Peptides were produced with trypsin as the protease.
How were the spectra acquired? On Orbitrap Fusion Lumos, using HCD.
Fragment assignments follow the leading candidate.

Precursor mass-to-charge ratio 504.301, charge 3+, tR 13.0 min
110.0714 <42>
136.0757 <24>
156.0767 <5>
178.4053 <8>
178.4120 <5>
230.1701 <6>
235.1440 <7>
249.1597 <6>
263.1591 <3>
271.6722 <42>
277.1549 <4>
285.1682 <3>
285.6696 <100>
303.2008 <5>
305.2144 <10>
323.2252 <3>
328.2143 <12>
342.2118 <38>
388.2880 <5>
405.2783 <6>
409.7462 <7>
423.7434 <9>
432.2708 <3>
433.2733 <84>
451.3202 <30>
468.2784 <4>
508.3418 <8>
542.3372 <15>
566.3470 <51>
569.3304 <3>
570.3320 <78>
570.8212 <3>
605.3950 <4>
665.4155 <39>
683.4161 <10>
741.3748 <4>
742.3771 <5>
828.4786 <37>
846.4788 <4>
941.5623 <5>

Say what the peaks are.
m/z 451.3202: y1 +K(tmtpro)
m/z 566.3470: y2 +D
m/z 665.4155: y3 +V
m/z 828.4786: y4 +Y
m/z 941.5623: y5 +L
m/z 433.2733: b1 +(tmtpro)-Q
m/z 570.3320: b2 +H
m/z 285.6696: b2(2+)
m/z 683.4161: b3 +L
m/z 342.2118: b3(2+)
m/z 846.4788: b4 +Y
m/z 423.7434: b4(2+)
m/z 277.1549: b2-17(2+)
m/z 405.2783: a1
m/z 542.3372: a2
m/z 110.0714: immonium H
m/z 136.0757: immonium Y
m/z 305.2144: cleaved tag

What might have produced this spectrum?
{"(tmtpro)-QHLYVDK(tmtpro)": "firm"}

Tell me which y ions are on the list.
y1, y2, y3, y4 and y5.

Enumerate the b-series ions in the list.
b1, b2, b3 and b4.

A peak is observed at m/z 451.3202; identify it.
It is y1 at m/z 451.3202: the last residue (K), charge 1+.

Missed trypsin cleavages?
There are none.